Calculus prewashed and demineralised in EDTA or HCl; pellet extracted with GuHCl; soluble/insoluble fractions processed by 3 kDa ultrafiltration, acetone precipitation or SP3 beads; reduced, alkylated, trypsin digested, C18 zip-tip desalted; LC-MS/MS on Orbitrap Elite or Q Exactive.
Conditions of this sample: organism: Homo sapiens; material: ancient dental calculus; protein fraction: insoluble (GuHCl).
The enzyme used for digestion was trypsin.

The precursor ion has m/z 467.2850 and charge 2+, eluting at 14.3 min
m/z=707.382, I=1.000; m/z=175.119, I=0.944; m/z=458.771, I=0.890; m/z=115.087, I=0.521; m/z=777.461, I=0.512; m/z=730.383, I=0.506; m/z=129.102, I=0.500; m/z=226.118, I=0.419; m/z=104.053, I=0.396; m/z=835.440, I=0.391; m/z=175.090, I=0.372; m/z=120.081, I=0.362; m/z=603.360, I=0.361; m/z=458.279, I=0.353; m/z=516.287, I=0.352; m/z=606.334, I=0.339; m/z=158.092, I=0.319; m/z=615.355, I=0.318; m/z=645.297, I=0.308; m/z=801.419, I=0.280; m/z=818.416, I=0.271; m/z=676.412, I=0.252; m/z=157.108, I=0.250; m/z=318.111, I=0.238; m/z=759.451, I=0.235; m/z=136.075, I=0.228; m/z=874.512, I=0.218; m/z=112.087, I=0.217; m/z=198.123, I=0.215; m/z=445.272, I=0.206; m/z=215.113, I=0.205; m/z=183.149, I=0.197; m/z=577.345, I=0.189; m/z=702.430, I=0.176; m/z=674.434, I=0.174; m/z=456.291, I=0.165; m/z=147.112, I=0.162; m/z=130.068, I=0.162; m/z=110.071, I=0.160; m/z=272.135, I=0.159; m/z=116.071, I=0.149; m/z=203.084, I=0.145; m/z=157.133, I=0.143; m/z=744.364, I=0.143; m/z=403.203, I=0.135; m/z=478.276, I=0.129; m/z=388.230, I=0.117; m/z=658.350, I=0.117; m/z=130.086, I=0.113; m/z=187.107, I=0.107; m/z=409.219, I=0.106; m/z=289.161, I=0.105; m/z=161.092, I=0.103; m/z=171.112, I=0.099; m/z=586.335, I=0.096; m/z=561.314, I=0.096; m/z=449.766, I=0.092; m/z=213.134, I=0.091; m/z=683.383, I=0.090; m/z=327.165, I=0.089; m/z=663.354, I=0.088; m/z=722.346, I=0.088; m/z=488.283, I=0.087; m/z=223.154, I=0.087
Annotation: 112.087 = imm. R-NH3; 120.081 = imm. F; 157.108 = y1-H2O+; 158.092 = y1-NH3+; 175.119 = y1+; 215.113 = y2-NH3+; 456.291 = b4+; 458.279 = parent-H2O++; 458.771 = parent-NH3++; 478.276 = y4+; 577.345 = y5+; 586.335 = b5-NH3+; 603.360 = b5+; 674.434 = a6+; 676.412 = y6+; 702.430 = b6+; 759.451 = b7+; 777.461 = y7+
Match: RTVVFVGR
How sure: very high, 99%
PTMs: none; Chemical formula: C42H72N14O10; Share of listed intensity explained: 36%; Cleavages seen: 7 of 7; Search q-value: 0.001; Precursor neutral mass: 932.555 Da; Residues the ladder does not order: none